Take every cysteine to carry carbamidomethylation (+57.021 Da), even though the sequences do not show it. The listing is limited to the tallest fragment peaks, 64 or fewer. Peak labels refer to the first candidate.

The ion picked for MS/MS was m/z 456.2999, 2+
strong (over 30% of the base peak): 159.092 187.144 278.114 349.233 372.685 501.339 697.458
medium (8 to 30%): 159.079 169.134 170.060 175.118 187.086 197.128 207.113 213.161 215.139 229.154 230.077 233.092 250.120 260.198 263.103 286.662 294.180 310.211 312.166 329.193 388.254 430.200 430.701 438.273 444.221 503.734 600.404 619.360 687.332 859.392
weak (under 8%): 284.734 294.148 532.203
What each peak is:
187.144	a_2
349.233	y_6++
697.458	y_6
501.339	y_4
197.128	b_2-H2O
600.404	y_5
215.139	b_2
438.273	int(PVIQ)
213.161	int(VI)
294.180	b_3-H2O
310.211	int(LPV)
260.198	y_2
388.254	y_3
Call: TLPVIQIK
How sure: almost certain, 99%
PTMs: none; Monoisotopic mass: 910.5852 Da; Bonds covered: 5 of 7; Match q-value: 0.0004; Taxon: Aquifex aeolicus; Stretches of unproven order: T1-L2, I7-K8

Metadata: The sample is from Aquifex aeolicus. Sample details: strain: VF5; material: cells; medium: SME mineral medium with H2/CO2 and thiosulfate; time: late exponential phase; extract: soluble fraction. Protease for the digest: trypsin. Acquisition details: instrument Q Exactive, fragmentation HCD.